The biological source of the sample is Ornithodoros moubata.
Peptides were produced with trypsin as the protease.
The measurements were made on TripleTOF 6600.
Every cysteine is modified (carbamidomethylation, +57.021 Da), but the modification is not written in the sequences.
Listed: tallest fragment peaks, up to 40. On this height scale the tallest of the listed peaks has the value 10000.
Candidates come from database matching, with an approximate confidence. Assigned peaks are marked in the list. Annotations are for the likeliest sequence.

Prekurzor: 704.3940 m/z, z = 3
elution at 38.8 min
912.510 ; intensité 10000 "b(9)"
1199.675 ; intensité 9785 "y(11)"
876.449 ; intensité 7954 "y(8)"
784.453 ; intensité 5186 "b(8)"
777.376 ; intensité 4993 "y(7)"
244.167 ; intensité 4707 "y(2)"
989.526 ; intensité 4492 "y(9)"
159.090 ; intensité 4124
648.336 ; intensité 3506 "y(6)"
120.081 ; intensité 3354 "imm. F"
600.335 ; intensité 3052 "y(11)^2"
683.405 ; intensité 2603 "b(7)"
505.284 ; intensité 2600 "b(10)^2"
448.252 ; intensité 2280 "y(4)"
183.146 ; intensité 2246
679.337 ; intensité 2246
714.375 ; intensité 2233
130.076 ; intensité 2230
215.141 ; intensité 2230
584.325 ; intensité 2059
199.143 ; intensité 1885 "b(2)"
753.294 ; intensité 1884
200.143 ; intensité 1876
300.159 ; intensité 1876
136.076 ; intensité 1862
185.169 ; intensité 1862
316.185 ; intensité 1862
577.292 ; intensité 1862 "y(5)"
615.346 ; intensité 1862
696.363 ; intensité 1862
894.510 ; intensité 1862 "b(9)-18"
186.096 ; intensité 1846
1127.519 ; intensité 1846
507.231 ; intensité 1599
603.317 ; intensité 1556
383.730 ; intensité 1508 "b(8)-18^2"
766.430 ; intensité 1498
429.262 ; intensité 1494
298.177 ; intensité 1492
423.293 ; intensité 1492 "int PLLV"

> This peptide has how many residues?
Residue count: 20.

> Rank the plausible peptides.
{"VVAKDAVTQPLLVEAEGFPK": 0.99}